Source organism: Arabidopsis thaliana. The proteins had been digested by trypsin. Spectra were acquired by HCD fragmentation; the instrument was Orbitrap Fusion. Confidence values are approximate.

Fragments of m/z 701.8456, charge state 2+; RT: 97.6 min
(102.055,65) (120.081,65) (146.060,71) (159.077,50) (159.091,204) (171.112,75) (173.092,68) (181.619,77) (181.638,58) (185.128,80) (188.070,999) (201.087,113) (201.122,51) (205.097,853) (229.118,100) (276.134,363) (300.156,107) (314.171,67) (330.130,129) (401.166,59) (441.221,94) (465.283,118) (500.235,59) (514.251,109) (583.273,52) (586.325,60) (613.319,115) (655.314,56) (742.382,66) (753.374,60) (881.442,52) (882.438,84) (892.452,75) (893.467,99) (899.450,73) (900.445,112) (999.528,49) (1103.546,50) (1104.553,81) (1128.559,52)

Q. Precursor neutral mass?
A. 1401.677 Da. Working: subtract the proton mass 1.00728 from the m/z, then multiply by 2.

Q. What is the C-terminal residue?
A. That is tryptophan (W).

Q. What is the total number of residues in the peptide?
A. A total of 13 residues.

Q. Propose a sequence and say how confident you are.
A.
1. LAEEAVQSAVEAW, 0.99

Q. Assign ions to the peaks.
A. 102.06 [imm(E)], 159.09 [imm(W)], 185.13 [b2], 205.10 [y1], 276.13 [y2], 300.16 [internal EAV], 314.17 [b3], 330.13 [internal AEE], 401.17 [internal AEEA], 514.25 [b5], 613.32 [b6], 881.44 [b9-H2O], 899.45 [b9]

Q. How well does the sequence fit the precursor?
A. Theory gives m/z 701.8461; the error is then -0.7 ppm.

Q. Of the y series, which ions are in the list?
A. y1 and y2.

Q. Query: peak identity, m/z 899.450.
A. The peak at m/z 899.450 is assigned to b9, which represents the first 9 residues (LAEEAVQSA), charge 1+.

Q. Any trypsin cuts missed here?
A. None.